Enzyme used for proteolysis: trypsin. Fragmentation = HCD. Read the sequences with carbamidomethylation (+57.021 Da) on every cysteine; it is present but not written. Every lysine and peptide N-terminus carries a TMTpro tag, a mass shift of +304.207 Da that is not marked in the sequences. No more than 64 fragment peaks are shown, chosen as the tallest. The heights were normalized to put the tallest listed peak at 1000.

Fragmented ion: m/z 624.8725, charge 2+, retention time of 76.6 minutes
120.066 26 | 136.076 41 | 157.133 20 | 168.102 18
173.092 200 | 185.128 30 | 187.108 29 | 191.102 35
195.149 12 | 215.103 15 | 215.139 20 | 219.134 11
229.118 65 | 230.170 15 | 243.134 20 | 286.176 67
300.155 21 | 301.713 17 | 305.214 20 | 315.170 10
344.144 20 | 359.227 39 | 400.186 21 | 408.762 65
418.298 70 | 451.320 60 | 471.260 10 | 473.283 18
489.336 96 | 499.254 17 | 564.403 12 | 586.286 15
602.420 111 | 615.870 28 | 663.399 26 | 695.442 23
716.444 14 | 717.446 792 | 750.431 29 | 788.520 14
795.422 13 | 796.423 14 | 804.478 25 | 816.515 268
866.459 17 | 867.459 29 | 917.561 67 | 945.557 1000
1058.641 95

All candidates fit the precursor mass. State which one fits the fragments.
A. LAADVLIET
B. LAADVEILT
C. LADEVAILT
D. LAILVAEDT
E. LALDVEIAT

It's E: LALDVEIAT. Matching the b and y ions to the spectrum gives 3 for A, 3 for B, 3 for C, 4 for D and 9 for E.

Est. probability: 99%
What each peak is:
| m/z | ion |
|---|---|
| 120.07 | y1+ |
| 191.10 | y2+ |
| 418.30 | b1+ |
| 489.34 | b2+ |
| 602.42 | b3+ |
| 717.45 | b4+ |
| 816.52 | b5+ |
| 945.56 | b6+ |
| 1058.64 | b7+ |
| 173.09 | y2-H2O+ |
| 286.18 | y3-H2O+ |
| 788.52 | a5+ |
| 917.56 | a6+ |
| 615.87 | parent-H2O++ |
| 157.13 | internal AL-CO |
| 185.13 | internal AL |
| 187.11 | internal DV-CO |
| 215.10 | internal DV |
| 215.14 | internal EI-CO |
| 229.12 | internal LD |
| 243.13 | internal EI |
| 300.16 | internal ALD |
| 344.14 | internal DVE |
| 305.21 | intact tag |